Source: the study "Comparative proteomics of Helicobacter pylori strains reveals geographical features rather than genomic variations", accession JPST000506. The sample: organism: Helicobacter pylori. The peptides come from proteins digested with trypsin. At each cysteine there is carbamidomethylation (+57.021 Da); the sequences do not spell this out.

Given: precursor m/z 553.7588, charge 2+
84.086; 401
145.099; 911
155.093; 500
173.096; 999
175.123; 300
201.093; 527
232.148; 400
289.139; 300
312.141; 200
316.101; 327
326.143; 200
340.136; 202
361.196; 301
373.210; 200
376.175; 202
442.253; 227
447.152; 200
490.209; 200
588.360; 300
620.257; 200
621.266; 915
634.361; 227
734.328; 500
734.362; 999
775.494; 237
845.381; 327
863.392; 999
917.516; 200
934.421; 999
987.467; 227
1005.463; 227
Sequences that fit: {"TAAELMQ(+0.98)EGR": "98%"}
Modified residues: deamidation on Q7
Molecular formula: C44H75N13O18S
Mass error: -3.9 ppm
Matched intensity: 66%
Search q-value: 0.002
Protein: Urease subunit alpha (ureA, P14916)
Protein's organism: Helicobacter pylori
Neutral mass: 1105.503 Da
Residues whose order the peaks leave open: none
Interpreted peaks: b2 at 173.096, y6 at 734.362, y7 at 863.392, y8 at 934.421, y5 at 621.266, a2 at 145.099, int AE at 201.093, y2 at 232.148, y7-H2O at 845.381, y3 at 361.196, y1 at 175.123, y9-H2O at 987.467, y9 at 1005.463, int MQ(+0.98)EG at 447.152, y4 at 490.209